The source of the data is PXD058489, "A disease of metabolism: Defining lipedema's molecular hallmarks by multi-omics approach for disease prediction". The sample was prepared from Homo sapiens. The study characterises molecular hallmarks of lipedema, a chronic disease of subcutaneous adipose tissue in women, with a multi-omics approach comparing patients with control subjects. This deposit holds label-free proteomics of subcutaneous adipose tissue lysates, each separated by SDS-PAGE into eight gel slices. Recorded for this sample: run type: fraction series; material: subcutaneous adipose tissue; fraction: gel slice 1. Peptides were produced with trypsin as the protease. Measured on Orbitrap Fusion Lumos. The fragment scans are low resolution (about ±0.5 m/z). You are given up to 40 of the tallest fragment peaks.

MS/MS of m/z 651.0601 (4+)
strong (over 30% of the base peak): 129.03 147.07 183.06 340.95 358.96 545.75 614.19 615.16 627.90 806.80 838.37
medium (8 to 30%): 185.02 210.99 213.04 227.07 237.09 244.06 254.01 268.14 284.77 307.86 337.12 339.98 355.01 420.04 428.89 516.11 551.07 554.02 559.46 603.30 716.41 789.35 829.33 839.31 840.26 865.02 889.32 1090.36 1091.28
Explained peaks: {"y1": 147.07, "y5": 614.19, "y5++": 307.86, "b14++": 838.37, "b14+++": 559.46, "y1-H2O": 129.03, "b14-H2O++": 829.33, "b15-H2O++": 865.02}
ID: TPEEM(+15.99)KHSQSM(+15.99)IEDAQLPLEQK, probability 60%
Neutral mass: 2600.211 Da